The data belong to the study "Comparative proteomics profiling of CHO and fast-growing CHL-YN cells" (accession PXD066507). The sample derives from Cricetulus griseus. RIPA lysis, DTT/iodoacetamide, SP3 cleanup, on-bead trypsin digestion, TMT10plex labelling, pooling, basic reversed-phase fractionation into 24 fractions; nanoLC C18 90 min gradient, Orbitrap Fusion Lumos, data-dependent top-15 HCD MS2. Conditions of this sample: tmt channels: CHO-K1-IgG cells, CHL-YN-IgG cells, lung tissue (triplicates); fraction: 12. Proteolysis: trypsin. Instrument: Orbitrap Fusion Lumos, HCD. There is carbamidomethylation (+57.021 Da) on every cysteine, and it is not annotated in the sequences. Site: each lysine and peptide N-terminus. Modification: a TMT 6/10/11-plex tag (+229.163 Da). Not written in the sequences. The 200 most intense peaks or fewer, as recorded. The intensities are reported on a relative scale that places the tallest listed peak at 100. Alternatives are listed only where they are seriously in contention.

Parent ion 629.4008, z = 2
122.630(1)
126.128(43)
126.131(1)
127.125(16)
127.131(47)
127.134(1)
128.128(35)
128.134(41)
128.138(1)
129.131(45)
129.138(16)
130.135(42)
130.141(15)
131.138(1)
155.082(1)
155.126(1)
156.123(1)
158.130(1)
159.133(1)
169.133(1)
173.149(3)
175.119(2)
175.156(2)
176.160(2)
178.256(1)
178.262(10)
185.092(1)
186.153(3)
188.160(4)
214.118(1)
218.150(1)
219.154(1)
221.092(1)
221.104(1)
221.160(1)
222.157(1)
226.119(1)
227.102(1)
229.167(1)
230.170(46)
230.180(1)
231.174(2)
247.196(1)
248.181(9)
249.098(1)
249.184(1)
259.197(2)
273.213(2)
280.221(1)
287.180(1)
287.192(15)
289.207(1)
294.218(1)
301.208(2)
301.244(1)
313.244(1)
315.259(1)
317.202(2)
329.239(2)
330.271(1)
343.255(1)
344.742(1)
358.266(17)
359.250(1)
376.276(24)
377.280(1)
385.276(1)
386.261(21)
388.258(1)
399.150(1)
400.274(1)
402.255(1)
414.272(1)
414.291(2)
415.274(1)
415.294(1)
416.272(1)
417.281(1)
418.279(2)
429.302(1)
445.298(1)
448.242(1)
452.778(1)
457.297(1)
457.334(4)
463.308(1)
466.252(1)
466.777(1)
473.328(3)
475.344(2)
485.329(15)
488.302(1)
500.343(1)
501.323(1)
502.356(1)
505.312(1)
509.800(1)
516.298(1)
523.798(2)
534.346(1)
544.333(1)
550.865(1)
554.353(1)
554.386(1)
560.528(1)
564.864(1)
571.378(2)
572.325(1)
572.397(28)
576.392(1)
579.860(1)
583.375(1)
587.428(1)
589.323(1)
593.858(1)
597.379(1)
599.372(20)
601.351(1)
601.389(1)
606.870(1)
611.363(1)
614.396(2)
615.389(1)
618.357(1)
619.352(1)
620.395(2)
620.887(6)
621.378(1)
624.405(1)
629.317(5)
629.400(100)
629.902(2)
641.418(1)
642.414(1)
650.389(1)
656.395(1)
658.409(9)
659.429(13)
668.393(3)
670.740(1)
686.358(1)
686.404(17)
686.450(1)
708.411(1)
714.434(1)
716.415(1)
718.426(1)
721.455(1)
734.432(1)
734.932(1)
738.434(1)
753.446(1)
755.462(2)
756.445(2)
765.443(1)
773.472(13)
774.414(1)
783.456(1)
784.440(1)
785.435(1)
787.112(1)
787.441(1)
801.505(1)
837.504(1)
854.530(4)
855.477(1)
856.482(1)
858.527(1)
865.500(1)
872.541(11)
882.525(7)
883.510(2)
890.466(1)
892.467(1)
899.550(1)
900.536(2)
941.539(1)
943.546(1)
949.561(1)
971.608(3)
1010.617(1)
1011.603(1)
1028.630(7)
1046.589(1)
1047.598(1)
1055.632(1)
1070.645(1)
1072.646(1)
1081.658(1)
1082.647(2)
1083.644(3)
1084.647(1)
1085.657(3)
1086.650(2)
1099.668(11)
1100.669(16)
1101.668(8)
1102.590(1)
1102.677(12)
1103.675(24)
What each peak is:
ion	m/z
y1	376.28
y2	475.34
y3	572.40
y4	659.43
y5	773.47
y6	872.54
y7	971.61
b1	287.19
b2	386.26
b3	485.33
b4	599.37
b5	686.40
b6	783.46
b7	882.53
y1-NH3	359.25
y3-H2O	554.39
y4-H2O	641.42
y5-H2O	755.46
y5-NH3	756.45
y6-H2O	854.53
b5-H2O	668.39
b6-H2O	765.44
b7-NH3	865.50
a1	259.20
a2	358.27
a3	457.33
a4	571.38
a5	658.41
precursor-H2O^2	620.40
precursor-NH3^2	620.89
precursor^2	629.40
SP internal	185.09
VN internal	214.12
whole tag	230.17
tag reporter	126.13
tag reporter	126.13
tag reporter	127.13
tag reporter	127.13
tag reporter	127.13
tag reporter	128.13
tag reporter	128.13
tag reporter	128.14
tag reporter	129.13
tag reporter	129.14
tag reporter	130.14
tag reporter	130.14
tag reporter	131.14
whole tag isotope	231.17
y1 isotope	377.28
precursor^2 isotope	629.90
Peptide call: GVVNSPVK 0.99
PTMs: only the fixed ones
Theoretical neutral mass: 1256.7858 Da
Matched intensity: 75%
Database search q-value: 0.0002
Residues whose order the peaks leave open: none